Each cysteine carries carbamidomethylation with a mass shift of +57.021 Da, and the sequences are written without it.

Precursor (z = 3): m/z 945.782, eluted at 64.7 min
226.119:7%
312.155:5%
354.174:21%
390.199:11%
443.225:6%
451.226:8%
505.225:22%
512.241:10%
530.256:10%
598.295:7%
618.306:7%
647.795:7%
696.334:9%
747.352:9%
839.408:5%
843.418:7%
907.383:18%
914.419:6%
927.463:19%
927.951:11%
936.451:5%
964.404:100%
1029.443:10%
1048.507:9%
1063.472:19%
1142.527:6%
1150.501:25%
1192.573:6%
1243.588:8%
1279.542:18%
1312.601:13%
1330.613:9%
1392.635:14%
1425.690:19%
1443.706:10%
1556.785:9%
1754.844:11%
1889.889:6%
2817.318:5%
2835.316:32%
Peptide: LSGNASPSAEDLTSILESVGCEIDNEK, firm, 99%
Modified residues: only the fixed ones | Calculated monoisotopic mass: 2834.3128 Da | Termini: one end was not made by the enzyme | Residues the ladder does not order: L1-A5, P7-E10, N25-K27
Interpreted peaks: 354.174 is b4-18, 390.199 is y3, 443.225 is b5, 505.225 is y4, 512.241 is b6-18, 530.256 is b6, 618.306 is y5, 696.334 is b8-18, 747.352 is y6, 907.383 is y7, 914.419 is b10, 964.404 is y8, 1029.443 is b11, 1063.472 is y9, 1142.527 is b12, 1150.501 is y10, 1243.588 is b13, 1279.542 is y11, 1312.601 is b14-18, 1330.613 is b14, 1392.635 is y12, 1425.690 is b15-18, 1443.706 is b15, 1556.785 is b16, 1754.844 is b18-18, 2835.316 is p

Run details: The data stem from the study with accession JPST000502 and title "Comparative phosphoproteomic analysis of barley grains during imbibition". Sample details: organism: Hordeum vulgare; strain: Golden Promise; material: embryo; extract: phosphopeptide enrichment (HAMMOC, titania). Proteins were digested with trypsin. Analysis was carried out on TripleTOF 5600.